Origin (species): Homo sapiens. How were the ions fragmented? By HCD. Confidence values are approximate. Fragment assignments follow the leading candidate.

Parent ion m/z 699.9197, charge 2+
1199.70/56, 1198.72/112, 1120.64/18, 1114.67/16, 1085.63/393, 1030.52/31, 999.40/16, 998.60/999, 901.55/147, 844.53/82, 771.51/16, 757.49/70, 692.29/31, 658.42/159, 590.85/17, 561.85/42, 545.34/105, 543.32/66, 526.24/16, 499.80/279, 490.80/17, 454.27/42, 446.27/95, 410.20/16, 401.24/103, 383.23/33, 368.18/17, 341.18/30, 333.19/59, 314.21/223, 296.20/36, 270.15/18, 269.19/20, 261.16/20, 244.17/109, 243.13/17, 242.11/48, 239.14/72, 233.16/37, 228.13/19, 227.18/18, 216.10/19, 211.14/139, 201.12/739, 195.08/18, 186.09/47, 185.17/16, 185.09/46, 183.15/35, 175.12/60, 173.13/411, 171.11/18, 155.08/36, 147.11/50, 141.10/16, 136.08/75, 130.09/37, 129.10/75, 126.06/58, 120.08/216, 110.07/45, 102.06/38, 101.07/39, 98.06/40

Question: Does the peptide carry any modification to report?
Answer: No, there is none to report.

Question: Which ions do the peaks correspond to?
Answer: 175.12 = y1, 333.19 = y3, 446.27 = y4, 545.34 = y5, 658.42 = y6, 757.49 = y7, 844.53 = y8, 901.55 = y9, 998.60 = y10, 499.80 = y10++, 1085.63 = y11, 543.32 = y11++, 1198.72 = y12, 201.12 = b2, 314.21 = b3, 401.24 = b4, 490.80 = y10-H2O++, 590.85 = y12-H2O++, 296.20 = b3-H2O, 383.23 = b4-H2O, 173.13 = a2, 155.08 = int. PG, 185.09 = int. SP, 227.18 = int. LL, 242.11 = int. SPG, 341.18 = int. PGSV, 454.27 = int. PGSVL

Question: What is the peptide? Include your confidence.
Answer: SLLSPGSVLVLSAR (almost certain)

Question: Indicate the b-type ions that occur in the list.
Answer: b2, b3 and b4.